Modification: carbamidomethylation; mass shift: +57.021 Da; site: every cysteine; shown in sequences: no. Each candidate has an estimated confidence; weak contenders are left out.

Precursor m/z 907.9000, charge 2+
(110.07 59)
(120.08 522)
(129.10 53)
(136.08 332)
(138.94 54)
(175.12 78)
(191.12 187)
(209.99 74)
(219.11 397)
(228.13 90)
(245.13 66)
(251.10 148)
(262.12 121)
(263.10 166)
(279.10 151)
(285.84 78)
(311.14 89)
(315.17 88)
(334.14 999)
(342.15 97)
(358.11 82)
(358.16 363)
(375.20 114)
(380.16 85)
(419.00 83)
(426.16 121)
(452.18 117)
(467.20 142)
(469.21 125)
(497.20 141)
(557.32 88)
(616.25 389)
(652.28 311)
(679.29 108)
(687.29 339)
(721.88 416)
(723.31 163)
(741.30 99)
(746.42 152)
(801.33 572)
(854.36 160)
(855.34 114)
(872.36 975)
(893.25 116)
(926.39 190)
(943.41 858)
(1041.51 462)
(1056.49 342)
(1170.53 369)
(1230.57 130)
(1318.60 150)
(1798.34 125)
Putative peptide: AFDYFNLAANAGNSHAM selected as M+1
Probability: 90%
Other contenders: none in contention
Theoretical neutral mass: 1812.7890 Da
Bond coverage: 11 of 16
Protein: Protein sel-1 homolog 1 (SEL1L, Q9UBV2)
Residues: 397-413
Protein's organism: Homo sapiens
Neutral mass: 1813.785 Da (M+1 peak)
Residues whose order the peaks leave open: A1-F2, G12-S14, H15-M17
Interpreted peaks:
110.07	imm(H)
120.08	imm(F)
136.08	imm(Y)
191.12	a2
219.11	b2
228.13	NL internal
251.10	DY-CO internal
262.12	FN internal
263.10	FD internal
279.10	DY internal
311.14	YF internal
334.14	b3
358.16	y3
375.20	FNL internal
426.16	FDY internal
469.21	a4
497.20	b4
616.25	y6
687.29	y7
741.30	b6-NH3
801.33	y8
855.34	y9-NH3
872.36	y9
943.41	y10
1056.49	y11
1170.53	y12

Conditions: The biological source of the sample is Homo sapiens. Acquired with HCD fragmentation.